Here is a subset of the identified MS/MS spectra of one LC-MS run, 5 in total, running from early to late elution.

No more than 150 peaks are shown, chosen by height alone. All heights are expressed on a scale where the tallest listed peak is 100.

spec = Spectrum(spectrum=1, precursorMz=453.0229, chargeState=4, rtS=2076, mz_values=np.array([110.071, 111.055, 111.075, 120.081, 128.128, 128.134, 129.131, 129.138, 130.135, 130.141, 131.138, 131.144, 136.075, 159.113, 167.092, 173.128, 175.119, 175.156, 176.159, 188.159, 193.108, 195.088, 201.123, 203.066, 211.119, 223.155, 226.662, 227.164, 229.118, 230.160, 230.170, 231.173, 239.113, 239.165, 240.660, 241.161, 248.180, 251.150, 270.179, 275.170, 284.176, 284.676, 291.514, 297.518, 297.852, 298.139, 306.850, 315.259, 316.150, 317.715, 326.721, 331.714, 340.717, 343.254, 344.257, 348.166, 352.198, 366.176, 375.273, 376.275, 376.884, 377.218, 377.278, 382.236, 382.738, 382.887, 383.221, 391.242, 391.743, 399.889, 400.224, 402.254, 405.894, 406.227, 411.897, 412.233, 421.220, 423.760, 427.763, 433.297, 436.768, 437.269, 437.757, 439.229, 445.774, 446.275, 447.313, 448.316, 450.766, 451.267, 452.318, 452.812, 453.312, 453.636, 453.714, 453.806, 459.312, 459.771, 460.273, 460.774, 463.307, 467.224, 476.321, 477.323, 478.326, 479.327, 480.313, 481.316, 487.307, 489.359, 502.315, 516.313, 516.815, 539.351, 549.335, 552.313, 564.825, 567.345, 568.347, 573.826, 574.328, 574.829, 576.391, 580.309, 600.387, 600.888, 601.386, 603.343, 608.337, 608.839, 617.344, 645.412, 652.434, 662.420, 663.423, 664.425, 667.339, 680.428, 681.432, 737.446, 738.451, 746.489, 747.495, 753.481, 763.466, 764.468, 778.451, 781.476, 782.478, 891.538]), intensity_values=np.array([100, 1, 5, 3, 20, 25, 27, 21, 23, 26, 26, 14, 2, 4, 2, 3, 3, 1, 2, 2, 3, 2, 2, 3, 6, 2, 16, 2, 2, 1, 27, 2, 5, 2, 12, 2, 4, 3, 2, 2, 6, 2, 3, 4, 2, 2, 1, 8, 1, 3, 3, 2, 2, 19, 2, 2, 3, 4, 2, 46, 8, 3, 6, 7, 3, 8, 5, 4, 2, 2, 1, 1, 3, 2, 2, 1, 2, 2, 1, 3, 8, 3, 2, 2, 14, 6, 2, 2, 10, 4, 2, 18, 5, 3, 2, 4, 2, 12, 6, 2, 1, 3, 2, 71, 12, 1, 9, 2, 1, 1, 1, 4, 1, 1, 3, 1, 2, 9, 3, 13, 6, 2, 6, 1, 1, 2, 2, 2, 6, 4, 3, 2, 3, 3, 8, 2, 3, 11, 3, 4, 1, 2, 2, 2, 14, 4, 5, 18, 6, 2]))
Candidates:
#1 (+229.16)-IHSLTHLDSVTK(+229.16)	0.99
Molecular formula: C75[13C]8H139N19[15N]2O23
Precursor error: +3.5 ppm
Bond coverage: 11 of 11
Neutral mass: 1808.062 Da
Identified fragments: 376.275 y1, 477.323 y2, 239.165 y2^2, 576.391 y3, 663.423 y4, 778.451 y5, 891.538 y6, 343.254 b1, 480.313 b2, 240.660 b2^2, 567.345 b3, 284.176 b3^2, 680.428 b4, 340.717 b4^2, 781.476 b5, 391.242 b5^2, 459.771 b6^2, 306.850 b6^3, 516.313 b7^2, 573.826 b8^2, 382.887 b8^3, 617.344 b9^2, 411.897 b9^3, 459.312 y2-H2O, 230.160 y2-H2O^2, 645.412 y4-H2O, 437.757 y6-NH3^2, 549.335 b3-H2O, 275.170 b3-H2O^2, 662.420 b4-H2O, 331.714 b4-H2O^2, 763.466 b5-H2O, 382.236 b5-H2O^2, 450.766 b6-H2O^2, 564.825 b8-H2O^2, 608.337 b9-H2O^2, 315.259 a1, 539.351 a3, 652.434 a4, 753.481 a5, 173.128 int SL-CO, 201.123 int SL, 203.066 int DS, 211.119 int TH-CO, 223.155 int HL-CO, 229.118 int LD, 239.113 int TH, 251.150 int HL, 298.139 int LDS-H2O, 316.150 int LDS, 352.198 int LTH, 366.176 int HLD, 439.229 int HSLT, 467.224 int THLD, 110.071 immonium H, 230.170 intact tag, 128.128 tag reporter, 128.134 tag reporter, 129.131 tag reporter, 129.138 tag reporter, 130.135 tag reporter, 130.141 tag reporter, 131.138 tag reporter, 131.144 tag reporter, 111.075 immonium H 13C, 231.173 intact tag 13C, 241.161 b2^2 13C, 284.676 b3^2 13C, 344.257 b1 13C, 377.278 y1 13C, 382.738 b5-H2O^2 13C, 383.221 b8^3 13C, 391.743 b5^2 13C, 412.233 b9^3 13C, 451.267 b6-H2O^2 13C, 460.273 b6^2 13C, 460.774 b6^2 13C2, 478.326 y2 13C, 479.327 y2 13C2, 481.316 b2 13C, 516.815 b7^2 13C, 568.347 b3 13C, 574.328 b8^2 13C, 574.829 b8^2 13C2, 608.839 b9-H2O^2 13C, 664.425 y4 13C, 681.432 b4 13C, 764.468 b5-H2O 13C, 782.478 b5 13C

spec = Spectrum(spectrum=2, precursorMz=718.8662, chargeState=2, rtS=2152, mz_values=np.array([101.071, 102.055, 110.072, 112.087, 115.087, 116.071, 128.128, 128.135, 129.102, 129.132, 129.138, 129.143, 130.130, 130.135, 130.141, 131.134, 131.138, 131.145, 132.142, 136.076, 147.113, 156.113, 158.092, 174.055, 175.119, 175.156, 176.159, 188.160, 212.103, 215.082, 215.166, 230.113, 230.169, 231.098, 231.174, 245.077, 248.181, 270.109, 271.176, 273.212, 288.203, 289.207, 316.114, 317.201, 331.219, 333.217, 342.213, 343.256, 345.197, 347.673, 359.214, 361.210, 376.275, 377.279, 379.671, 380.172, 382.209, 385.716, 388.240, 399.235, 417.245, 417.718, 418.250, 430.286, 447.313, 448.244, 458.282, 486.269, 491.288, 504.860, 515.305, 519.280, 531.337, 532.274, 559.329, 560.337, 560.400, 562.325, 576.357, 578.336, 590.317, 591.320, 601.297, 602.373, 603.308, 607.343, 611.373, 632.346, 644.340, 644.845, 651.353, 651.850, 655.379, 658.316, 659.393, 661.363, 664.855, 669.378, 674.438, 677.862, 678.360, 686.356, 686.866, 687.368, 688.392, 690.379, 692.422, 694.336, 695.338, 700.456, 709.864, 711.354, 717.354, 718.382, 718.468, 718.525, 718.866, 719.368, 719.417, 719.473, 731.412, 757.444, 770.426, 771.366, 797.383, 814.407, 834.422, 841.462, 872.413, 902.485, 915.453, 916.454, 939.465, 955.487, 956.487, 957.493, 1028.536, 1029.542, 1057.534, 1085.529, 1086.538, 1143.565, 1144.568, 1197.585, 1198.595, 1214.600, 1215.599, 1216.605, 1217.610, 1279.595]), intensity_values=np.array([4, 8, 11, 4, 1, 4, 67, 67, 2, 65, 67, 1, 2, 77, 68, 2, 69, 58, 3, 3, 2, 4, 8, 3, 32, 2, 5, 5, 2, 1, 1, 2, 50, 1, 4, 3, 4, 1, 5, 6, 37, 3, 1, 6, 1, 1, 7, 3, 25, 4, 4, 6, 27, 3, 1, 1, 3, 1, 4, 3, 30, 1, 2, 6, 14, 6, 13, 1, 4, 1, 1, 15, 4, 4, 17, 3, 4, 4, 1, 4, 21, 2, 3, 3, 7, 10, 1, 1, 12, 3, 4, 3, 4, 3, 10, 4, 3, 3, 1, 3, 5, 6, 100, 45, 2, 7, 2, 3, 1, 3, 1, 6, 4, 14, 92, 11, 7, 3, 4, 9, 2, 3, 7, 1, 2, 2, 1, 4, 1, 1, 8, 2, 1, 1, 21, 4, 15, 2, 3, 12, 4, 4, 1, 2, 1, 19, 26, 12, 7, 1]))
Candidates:
#1 (+229.16)-DLTQM(+15.99)ADELR	0.99
Molecular formula: C56[13C]4H102N15[15N]O22S
Precursor error: -0.1 ppm
Bond coverage: 8 of 9
Neutral mass: 1435.718 Da
Identified fragments: 175.119 y1, 288.203 y2, 417.245 y3, 532.274 y4, 603.308 y5, 345.197 b1, 458.282 b2, 559.329 b3, 834.422 b5, 158.092 y1-NH3, 271.176 y2-NH3, 399.235 y3-H2O, 814.407 y7-CH4SO, 915.453 y8-CH4SO, 1028.536 y9-CH4SO, 669.378 b4-H2O, 770.426 b5-CH4SO, 841.462 b6-CH4SO, 956.487 b7-CH4SO, 1085.529 b8-CH4SO, 317.201 a1, 430.286 a2, 531.337 a3, 686.866 prec-CH4SO^2, 709.864 prec-H2O^2, 718.866 prec^2, 316.114 int ADE, 101.071 immonium Q, 102.055 immonium E, 112.087 immonium R-NH3, 230.169 intact tag, 128.128 tag reporter, 128.135 tag reporter, 129.132 tag reporter, 129.138 tag reporter, 129.143 tag reporter, 130.130 tag reporter, 130.135 tag reporter, 130.141 tag reporter, 131.134 tag reporter, 131.138 tag reporter, 131.145 tag reporter, 132.142 tag reporter 13C, 231.174 intact tag 13C, 289.207 y2 13C, 418.250 y3 13C, 560.337 b3 13C, 687.368 prec-CH4SO^2 13C, 719.368 prec^2 13C, 916.454 y8-CH4SO 13C, 957.493 b7-CH4SO 13C, 1029.542 y9-CH4SO 13C, 1086.538 b8-CH4SO 13C

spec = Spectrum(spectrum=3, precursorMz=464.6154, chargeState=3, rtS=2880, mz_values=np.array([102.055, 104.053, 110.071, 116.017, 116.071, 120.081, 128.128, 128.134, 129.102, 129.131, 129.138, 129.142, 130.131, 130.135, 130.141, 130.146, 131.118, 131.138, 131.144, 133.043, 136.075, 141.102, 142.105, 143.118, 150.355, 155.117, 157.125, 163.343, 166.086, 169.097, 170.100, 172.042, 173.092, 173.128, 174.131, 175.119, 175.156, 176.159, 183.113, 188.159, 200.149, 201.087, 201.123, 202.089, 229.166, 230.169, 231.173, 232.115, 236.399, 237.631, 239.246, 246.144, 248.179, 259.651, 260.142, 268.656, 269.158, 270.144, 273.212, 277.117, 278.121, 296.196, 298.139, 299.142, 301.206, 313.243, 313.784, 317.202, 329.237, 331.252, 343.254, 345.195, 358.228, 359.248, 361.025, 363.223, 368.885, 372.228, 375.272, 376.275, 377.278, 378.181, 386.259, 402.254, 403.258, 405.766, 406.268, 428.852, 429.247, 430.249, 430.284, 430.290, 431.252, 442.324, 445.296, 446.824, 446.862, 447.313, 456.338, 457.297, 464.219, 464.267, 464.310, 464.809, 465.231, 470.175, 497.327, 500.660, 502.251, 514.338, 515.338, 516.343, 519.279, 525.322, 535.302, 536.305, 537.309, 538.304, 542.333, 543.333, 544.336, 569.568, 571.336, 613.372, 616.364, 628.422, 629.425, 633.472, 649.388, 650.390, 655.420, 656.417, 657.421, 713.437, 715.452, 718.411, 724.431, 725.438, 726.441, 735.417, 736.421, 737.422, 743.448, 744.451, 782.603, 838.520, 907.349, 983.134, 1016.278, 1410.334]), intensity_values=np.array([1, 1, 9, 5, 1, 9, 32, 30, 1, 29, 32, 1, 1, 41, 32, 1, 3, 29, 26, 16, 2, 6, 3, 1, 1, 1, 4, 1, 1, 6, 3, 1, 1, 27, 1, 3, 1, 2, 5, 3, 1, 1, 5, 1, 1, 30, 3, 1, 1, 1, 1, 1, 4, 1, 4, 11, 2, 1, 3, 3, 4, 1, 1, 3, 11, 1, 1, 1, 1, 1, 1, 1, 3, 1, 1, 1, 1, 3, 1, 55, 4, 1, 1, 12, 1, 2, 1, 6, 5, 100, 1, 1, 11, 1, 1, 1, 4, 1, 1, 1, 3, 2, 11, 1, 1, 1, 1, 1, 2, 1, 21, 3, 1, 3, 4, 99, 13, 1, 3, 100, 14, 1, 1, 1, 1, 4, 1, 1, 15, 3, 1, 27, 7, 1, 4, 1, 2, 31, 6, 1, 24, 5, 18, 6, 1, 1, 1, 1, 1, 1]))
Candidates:
#1 (+229.16)-AEIISLC(+57.02)K(+229.16)	0.99
Molecular formula: C56[13C]8H112N12[15N]2O17S
Precursor error: -1.1 ppm
Bond coverage: 7 of 7
Neutral mass: 1390.824 Da
Identified fragments: 376.275 y1, 536.305 y2, 268.656 y2^2, 649.388 y3, 736.421 y4, 301.206 b1, 430.249 b2, 543.333 b3, 656.417 b4, 743.448 b5, 359.248 y1-NH3, 519.279 y2-NH3, 260.142 y2-NH3^2, 718.411 y4-H2O, 525.322 b3-H2O, 725.438 b5-H2O, 838.520 b6-H2O, 273.212 a1, 402.254 a2, 515.338 a3, 628.422 a4, 715.452 a5, 173.128 int IS-CO, 183.113 int IS-H2O, 201.123 int IS, 102.055 immonium E, 133.043 immonium C(cam), 230.169 intact tag, 128.128 tag reporter, 128.134 tag reporter, 129.131 tag reporter, 129.138 tag reporter, 129.142 tag reporter, 130.131 tag reporter, 130.135 tag reporter, 130.141 tag reporter, 130.146 tag reporter, 131.138 tag reporter, 131.144 tag reporter, 174.131 int IS-CO 13C, 231.173 intact tag 13C, 269.158 y2^2 13C, 377.278 y1 13C, 403.258 a2 13C, 431.252 b2 13C, 516.343 a3 13C, 537.309 y2 13C, 544.336 b3 13C, 629.425 a4 13C, 650.390 y3 13C, 657.421 b4 13C, 726.441 b5-H2O 13C, 737.422 y4 13C, 744.451 b5 13C

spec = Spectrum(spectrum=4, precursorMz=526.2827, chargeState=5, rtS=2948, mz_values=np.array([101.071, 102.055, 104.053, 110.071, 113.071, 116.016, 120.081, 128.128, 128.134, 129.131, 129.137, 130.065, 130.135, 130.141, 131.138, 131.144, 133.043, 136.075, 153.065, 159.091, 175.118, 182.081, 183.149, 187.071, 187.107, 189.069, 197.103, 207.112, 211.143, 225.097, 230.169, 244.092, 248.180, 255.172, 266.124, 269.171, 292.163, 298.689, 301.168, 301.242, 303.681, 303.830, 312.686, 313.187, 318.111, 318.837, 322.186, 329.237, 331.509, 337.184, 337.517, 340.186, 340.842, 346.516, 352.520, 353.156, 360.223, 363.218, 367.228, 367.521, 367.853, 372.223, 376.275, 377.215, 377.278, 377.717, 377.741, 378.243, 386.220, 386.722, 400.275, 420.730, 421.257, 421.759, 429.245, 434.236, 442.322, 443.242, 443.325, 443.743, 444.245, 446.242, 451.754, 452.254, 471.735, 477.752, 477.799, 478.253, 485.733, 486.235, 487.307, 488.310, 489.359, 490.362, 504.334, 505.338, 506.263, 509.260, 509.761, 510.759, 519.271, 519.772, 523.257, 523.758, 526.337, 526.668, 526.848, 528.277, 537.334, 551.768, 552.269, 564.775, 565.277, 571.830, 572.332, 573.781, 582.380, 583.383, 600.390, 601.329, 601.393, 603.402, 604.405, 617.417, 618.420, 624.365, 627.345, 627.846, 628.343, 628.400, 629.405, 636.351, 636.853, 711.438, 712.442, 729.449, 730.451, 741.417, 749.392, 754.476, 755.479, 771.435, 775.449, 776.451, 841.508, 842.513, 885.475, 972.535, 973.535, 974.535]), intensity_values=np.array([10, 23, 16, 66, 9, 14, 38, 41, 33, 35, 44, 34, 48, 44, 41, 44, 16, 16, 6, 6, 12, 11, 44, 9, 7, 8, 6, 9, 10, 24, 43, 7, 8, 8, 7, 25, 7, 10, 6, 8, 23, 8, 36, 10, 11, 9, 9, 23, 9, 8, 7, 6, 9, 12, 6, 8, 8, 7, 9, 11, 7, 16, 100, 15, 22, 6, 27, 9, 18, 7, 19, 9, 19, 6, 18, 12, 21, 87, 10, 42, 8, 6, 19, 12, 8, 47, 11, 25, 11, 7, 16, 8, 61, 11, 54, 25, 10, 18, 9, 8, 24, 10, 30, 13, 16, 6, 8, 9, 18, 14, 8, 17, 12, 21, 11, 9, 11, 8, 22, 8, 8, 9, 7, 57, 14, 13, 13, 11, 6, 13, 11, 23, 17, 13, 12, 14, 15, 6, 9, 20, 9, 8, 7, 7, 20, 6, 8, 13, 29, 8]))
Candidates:
#1 (+229.16)-VAHSFNC(+57.02)TPIEGMLSHQLK(+229.16)	0.99
Molecular formula: C110[13C]8H189N29[15N]2O32S2
Precursor error: +0.2 ppm
Bond coverage: 16 of 18
Neutral mass: 2626.377 Da
Identified fragments: 376.275 y1, 489.359 y2, 617.417 y3, 754.476 y4, 377.741 y4^2, 841.508 y5, 421.257 y5^2, 477.799 y6^2, 571.830 y8^2, 636.351 y9^2, 741.417 y11^2, 329.237 b1, 400.275 b2, 537.334 b3, 269.171 b3^2, 624.365 b4, 312.686 b4^2, 771.435 b5, 386.220 b5^2, 885.475 b6, 443.242 b6^2, 523.257 b7^2, 573.781 b8^2, 600.390 y3-NH3, 627.345 y9-H2O^2, 303.681 b4-H2O^2, 377.215 b5-H2O^2, 434.236 b6-H2O^2, 564.775 b8-H2O^2, 301.242 a1, 183.149 int PI-CO, 187.071 int EG, 189.069 int GM, 197.103 int HS-CO, 211.143 int PI, 225.097 int HS, 266.124 int HQ, 318.111 int EGM, 340.186 int PIE, 353.156 int SHQ, 101.071 immonium Q, 102.055 immonium E, 104.053 immonium M, 110.071 immonium H, 120.081 immonium F, 133.043 immonium C(cam), 230.169 intact tag, 128.128 tag reporter, 128.134 tag reporter, 129.131 tag reporter, 129.137 tag reporter, 130.135 tag reporter, 130.141 tag reporter, 131.138 tag reporter, 131.144 tag reporter, 313.187 b4^2 13C, 377.278 y1 13C, 377.717 b5-H2O^2 13C, 378.243 y4^2 13C, 386.722 b5^2 13C, 421.759 y5^2 13C, 443.743 b6^2 13C, 444.245 b6^2 13C2, 490.362 y2 13C, 523.758 b7^2 13C, 565.277 b8-H2O^2 13C, 572.332 y8^2 13C, 601.393 y3-NH3 13C, 618.420 y3 13C, 627.846 y9-H2O^2 13C, 628.343 y9-H2O^2 13C2, 636.853 y9^2 13C, 755.479 y4 13C, 842.513 y5 13C

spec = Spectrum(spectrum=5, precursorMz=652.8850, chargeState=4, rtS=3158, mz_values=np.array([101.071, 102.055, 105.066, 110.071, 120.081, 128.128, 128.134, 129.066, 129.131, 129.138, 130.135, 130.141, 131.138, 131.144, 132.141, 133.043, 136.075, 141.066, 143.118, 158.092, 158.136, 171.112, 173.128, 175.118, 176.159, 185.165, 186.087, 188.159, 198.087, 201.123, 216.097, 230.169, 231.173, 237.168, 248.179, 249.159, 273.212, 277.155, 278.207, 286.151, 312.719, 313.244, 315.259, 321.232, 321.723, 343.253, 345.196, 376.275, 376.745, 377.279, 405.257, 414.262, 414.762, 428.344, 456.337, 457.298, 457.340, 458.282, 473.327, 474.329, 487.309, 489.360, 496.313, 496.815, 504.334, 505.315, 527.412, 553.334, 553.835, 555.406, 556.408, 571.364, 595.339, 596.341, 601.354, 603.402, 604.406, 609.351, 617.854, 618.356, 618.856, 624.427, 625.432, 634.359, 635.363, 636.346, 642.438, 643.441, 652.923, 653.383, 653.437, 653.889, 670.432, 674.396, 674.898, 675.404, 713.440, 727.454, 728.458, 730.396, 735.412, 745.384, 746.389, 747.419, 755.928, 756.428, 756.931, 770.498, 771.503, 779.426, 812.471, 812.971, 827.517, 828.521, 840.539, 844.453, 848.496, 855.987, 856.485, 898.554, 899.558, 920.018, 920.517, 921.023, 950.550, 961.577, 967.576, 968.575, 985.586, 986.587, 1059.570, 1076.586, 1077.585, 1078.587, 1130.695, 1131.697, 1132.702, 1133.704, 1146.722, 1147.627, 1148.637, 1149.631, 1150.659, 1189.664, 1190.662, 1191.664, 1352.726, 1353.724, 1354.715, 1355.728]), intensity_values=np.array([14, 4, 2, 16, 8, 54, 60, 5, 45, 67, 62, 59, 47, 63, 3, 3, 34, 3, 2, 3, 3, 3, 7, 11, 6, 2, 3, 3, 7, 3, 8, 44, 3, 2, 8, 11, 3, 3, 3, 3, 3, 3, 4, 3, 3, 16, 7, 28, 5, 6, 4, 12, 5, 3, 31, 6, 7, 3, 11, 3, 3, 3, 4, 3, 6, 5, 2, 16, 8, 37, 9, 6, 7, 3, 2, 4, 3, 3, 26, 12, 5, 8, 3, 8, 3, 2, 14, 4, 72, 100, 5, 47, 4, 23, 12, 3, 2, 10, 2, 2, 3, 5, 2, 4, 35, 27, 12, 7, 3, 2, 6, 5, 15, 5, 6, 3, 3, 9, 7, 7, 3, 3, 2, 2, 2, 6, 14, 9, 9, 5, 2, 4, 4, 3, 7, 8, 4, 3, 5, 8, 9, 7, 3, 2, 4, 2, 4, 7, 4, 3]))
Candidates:
#1 (+229.16)-LLVSQGASIYIENK(+229.16)EEK(+229.16)	0.99
Molecular formula: C109[13C]12H201N24[15N]3O35
Precursor error: +0.6 ppm
Bond coverage: 16 of 16
Neutral mass: 2607.511 Da
Identified fragments: 376.275 y1, 505.315 y2, 634.359 y3, 496.313 y4^2, 553.334 y5^2, 617.854 y6^2, 674.396 y7^2, 755.928 y8^2, 812.471 y9^2, 855.987 y10^2, 920.018 y12^2, 343.253 b1, 456.337 b2, 555.406 b3, 642.438 b4, 770.498 b5, 827.517 b6, 898.554 b7, 985.586 b8, 487.309 y2-H2O, 747.419 y8-NH3^2, 624.427 b4-H2O, 967.576 b8-H2O, 315.259 a1, 428.344 a2, 527.412 a3, 129.066 int GA, 158.092 int QG-CO, 173.128 int SI-CO, 186.087 int QG, 198.087 int SQ-H2O, 201.123 int SI, 216.097 int SQ, 249.159 int IY-CO, 277.155 int IY, 601.354 int ENK(+229.16), 730.396 int ENK(+229.16)E, 101.071 immonium Q, 102.055 immonium E, 136.075 immonium Y, 230.169 intact tag, 128.128 tag reporter, 128.134 tag reporter, 129.131 tag reporter, 129.138 tag reporter, 130.135 tag reporter, 130.141 tag reporter, 131.138 tag reporter, 131.144 tag reporter, 132.141 tag reporter 13C, 231.173 intact tag 13C, 377.279 y1 13C, 457.340 b2 13C, 496.815 y4^2 13C, 553.835 y5^2 13C, 556.408 b3 13C, 618.356 y6^2 13C, 618.856 y6^2 13C2, 625.432 b4-H2O 13C, 635.363 y3 13C, 643.441 b4 13C, 674.898 y7^2 13C, 675.404 y7^2 13C2, 756.428 y8^2 13C, 756.931 y8^2 13C2, 771.503 b5 13C, 812.971 y9^2 13C, 828.521 b6 13C, 856.485 y10^2 13C, 899.558 b7 13C, 920.517 y12^2 13C, 921.023 y12^2 13C2, 968.575 b8-H2O 13C, 986.587 b8 13C

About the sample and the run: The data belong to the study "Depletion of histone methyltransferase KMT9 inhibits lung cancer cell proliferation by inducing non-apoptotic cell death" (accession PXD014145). The biological source of the sample is Homo sapiens. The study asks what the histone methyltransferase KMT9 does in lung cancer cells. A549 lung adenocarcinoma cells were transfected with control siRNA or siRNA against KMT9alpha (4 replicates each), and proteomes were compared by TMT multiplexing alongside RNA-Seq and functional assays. Protease used: trypsin. The instrument was Q Exactive, and the fragmentation method was HCD.